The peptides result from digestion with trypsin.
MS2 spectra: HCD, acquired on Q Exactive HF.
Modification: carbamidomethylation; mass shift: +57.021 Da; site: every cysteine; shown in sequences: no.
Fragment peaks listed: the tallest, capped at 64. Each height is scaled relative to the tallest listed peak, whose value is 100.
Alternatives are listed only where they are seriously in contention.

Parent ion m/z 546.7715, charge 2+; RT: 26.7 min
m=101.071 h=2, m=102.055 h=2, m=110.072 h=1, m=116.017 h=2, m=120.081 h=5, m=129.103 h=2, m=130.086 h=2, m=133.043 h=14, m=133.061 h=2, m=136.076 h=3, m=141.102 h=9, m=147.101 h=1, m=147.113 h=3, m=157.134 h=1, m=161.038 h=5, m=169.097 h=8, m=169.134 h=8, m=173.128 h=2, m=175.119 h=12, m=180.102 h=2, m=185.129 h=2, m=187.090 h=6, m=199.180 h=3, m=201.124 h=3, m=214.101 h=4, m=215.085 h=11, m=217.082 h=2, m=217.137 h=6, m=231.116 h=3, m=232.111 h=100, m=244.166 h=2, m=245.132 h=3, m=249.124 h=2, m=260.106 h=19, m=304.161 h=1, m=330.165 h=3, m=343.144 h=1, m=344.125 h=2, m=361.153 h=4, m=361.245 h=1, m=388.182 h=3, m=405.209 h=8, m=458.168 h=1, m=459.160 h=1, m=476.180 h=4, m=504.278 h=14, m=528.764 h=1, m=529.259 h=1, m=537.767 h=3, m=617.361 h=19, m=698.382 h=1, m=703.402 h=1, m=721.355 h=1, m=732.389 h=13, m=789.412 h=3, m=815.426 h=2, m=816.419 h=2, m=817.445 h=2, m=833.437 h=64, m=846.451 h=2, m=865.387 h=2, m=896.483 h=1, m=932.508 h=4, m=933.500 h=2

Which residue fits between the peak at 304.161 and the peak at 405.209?
The separation is 101.048, consistent with threonine (T) at residue mass 101.048.

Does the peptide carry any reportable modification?
Negative.

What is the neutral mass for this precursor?
1091.528 Da, i.e. (m/z − 1.00728) × 2.

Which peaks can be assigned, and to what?
102.055  immonium E
133.043  a1
173.128  int VT-CO
175.119  y1
201.124  int VT
217.082  int TD
232.111  a2
260.106  b2
304.161  y2
330.165  int TDI
343.144  b3-H2O
361.153  b3
388.182  y3-NH3
405.209  y3
458.168  b4-H2O
476.180  b4
504.278  y4
537.767  p-H2O²⁺
617.361  y5
732.389  y6
815.426  y7-H2O
833.437  y7
932.508  y8

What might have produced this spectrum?
CVTDIVTER
How sure: 0.99

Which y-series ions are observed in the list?
y1, y2, y3, y4, y5, y6, y7 and y8.

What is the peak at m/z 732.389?
mz=732.389; ion=y6; description=the last 6 residues (DIVTER), charge 1+

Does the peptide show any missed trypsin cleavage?
No.